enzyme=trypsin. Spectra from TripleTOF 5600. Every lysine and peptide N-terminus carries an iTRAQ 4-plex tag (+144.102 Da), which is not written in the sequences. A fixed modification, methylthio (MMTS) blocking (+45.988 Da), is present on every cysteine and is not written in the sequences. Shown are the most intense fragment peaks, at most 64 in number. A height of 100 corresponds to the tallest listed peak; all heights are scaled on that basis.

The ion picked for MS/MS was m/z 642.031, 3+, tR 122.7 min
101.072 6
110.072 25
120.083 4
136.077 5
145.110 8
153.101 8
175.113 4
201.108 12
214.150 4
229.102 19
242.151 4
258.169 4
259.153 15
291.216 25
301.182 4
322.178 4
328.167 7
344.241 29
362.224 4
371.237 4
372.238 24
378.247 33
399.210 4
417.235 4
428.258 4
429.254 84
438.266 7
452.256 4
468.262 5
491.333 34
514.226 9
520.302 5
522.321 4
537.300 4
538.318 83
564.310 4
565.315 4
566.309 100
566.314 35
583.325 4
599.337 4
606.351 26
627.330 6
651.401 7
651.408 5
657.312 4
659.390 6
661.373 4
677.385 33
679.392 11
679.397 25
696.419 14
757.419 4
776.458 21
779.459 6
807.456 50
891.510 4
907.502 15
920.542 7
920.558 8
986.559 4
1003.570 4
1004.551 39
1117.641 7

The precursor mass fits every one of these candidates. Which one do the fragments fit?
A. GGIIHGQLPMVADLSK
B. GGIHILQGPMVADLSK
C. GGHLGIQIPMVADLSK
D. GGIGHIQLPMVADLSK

The answer is D.

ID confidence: 99%
Annotated peaks: 291.216 (y1), 378.247 (y2), 491.333 (y3), 606.351 (y4), 677.385 (y5), 776.458 (y6), 907.502 (y7), 1004.551 (y8), 1117.641 (y9), 259.153 (b2), 372.238 (b3), 429.254 (b4), 566.314 (b5), 679.397 (b6), 807.456 (b7), 920.542 (b8), 659.390 (y5-H2O), 986.559 (y8-H2O), 452.256 (b8-NH3²⁺), 566.309 (b10-NH3²⁺), 344.241 (a3), 538.318 (a5), 651.401 (a6), 779.459 (a7), 229.102 (internal-PM), 242.151 (internal-IQ), 328.167 (internal-PMV), 101.072 (imm Q), 110.072 (imm H), 145.110 (intact tag)